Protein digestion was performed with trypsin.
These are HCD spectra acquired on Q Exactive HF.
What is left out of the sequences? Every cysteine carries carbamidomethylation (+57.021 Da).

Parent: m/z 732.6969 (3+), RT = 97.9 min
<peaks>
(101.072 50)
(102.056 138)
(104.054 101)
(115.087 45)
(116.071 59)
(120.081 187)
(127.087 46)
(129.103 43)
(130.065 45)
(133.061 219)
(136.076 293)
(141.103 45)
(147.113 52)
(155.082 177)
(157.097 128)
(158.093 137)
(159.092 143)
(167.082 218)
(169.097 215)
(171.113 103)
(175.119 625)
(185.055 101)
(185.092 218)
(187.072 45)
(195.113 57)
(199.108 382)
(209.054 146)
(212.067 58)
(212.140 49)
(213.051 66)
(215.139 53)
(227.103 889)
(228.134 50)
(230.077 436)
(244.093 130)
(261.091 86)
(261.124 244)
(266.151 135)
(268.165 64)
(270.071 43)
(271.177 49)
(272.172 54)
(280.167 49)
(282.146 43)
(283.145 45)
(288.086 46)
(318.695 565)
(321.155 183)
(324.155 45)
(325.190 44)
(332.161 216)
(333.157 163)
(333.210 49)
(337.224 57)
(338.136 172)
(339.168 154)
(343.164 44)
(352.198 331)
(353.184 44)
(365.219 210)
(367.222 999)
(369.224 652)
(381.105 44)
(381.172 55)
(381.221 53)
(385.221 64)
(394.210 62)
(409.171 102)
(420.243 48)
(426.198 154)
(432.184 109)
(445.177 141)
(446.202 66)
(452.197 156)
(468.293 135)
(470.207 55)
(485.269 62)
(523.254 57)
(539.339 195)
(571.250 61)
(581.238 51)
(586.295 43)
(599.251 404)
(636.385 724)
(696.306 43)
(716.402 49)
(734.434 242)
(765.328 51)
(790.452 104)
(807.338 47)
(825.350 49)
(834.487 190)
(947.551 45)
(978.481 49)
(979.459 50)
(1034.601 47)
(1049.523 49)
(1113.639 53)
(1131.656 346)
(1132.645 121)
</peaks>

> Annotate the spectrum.
- 175.12: y1
- 272.17: y2
- 369.22: y3
- 468.29: y4
- 636.39: y6
- 318.70: y6++
- 367.22: y7++
- 834.49: y8
- 1034.60: y10
- 1131.66: y11
- 338.14: b3
- 158.09: y1-NH3
- 352.20: y3-NH3
- 1113.64: y11-H2O
- 266.15: internal PPA
- 268.17: internal PAV
- 324.16: internal PEP
- 339.17: internal PGPS
- 365.22: internal PPAV
- 445.18: internal PSME
- 470.21: internal PGPSM
- 599.25: internal PGPSME
- 101.07: immonium Q
- 102.06: immonium E
- 104.05: immonium M

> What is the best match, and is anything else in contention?
[Gln->pyro-Glu]-QEPEPGPSMEPSLTPPAVPPR, probability 0.99

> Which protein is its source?
Microtubule associated protein 1A (MAP1A, A0ABI7Z5R3), residues 2275 to 2295.

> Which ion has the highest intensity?
Peak m/z 367.222 -> y7++: the last 7 residues (PPAVPPR), charge 2+.

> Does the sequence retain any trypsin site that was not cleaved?
No, none.